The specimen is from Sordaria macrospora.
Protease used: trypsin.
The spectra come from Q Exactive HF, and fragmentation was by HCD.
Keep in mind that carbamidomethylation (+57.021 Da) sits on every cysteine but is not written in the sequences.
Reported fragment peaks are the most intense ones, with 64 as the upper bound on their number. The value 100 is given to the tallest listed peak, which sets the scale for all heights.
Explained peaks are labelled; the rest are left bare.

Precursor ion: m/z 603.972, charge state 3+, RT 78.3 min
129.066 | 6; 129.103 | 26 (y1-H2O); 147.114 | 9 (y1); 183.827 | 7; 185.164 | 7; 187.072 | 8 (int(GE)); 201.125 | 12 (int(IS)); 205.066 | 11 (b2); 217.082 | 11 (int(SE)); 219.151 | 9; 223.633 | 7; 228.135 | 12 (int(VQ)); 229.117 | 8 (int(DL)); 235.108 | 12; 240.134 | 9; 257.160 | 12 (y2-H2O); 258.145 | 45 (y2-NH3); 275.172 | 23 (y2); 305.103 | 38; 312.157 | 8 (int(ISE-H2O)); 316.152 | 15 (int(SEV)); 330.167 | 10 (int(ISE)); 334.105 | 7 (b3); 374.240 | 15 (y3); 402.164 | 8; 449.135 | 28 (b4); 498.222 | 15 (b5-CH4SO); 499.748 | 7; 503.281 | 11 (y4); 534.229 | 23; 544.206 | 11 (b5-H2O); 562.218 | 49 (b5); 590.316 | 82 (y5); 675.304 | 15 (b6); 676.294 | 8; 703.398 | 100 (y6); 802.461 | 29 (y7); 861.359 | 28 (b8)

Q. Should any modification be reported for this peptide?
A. Yes, the peptide has oxidation on M1.

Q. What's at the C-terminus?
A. Lysine, K.

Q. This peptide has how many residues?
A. 16 amino acid residues.

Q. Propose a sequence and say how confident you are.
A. M[+15.9949]GEDLIADFVISEVQK
Probability: 99%
Alternative assignments: -

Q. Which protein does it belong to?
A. Glycosyl transferase family 1 domain-containing protein (SMACR_05699, A0A8S8ZNX9), residues 262 to 277.

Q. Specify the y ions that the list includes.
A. y1, y2, y3, y4, y5, y6 and y7.

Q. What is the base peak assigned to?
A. m/z 703.398 represents y6, namely the last 6 residues (ISEVQK), charge 1+.